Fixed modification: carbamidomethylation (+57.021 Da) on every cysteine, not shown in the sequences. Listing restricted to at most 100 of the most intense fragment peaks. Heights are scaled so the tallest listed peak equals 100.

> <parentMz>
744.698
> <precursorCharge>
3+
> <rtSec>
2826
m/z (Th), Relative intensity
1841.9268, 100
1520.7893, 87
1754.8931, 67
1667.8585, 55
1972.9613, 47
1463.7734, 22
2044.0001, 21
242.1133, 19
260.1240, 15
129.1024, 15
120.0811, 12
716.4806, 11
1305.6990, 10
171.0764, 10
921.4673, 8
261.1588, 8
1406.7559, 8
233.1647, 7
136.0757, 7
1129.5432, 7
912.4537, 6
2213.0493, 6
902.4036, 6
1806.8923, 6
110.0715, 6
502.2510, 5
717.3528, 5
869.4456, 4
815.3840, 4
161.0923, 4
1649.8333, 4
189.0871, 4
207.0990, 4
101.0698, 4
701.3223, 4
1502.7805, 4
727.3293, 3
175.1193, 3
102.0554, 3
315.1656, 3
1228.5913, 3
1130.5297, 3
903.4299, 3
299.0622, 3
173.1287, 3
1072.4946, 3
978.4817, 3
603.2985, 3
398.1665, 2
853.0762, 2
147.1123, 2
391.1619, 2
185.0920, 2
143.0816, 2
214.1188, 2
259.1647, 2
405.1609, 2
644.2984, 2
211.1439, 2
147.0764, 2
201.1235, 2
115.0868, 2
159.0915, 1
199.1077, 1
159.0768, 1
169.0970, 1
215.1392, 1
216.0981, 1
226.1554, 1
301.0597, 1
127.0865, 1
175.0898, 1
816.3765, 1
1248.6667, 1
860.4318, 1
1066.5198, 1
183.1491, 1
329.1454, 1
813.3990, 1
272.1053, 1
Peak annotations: 120.0811 (imm(F)) | 159.0768 (internal SA) | 161.0923 (a_2) | 171.0764 (b_2-H2O) | 175.1193 (y_1) | 189.0871 (b_2) | 214.1188 (internal GGV) | 216.0981 (internal GGT) | 242.1133 (b_3-H2O) | 260.1240 (b_3) | 315.1656 (internal IGSG) | 391.1619 (b_4) | 869.4456 (y_19-NH3++) | 912.4537 (y_20-H2O++) | 921.4673 (y_20++) | 978.4817 (y_21-NH3++) | 1248.6667 (y_13) | 1305.6990 (y_14) | 1406.7559 (y_15) | 1463.7734 (y_16) | 1502.7805 (y_17-H2O) | 1520.7893 (y_17) | 1649.8333 (y_18-H2O) | 1667.8585 (y_18) | 1754.8931 (y_19) | 1841.9268 (y_20) | 1972.9613 (y_21) | 2044.0001 (y_22)
ID: TSAMSSFGGTGGGSVRIGSGGVFR, 0.90
Mods: none
Formula: C93H150N30O32S
Monoisotopic mass: 2231.0753 Da
Matched intensity: 76%
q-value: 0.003
Observed mass: 2231.072 Da
Cleavage: one end was not made by the enzyme
Order not fixed by the main ion series: T1-S2, G12-F23

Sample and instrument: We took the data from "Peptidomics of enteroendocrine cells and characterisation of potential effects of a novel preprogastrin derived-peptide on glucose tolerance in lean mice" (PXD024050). Material from Mus musculus was analysed. Proteins were subjected to digestion with trypsin. Instrument = Q Exactive.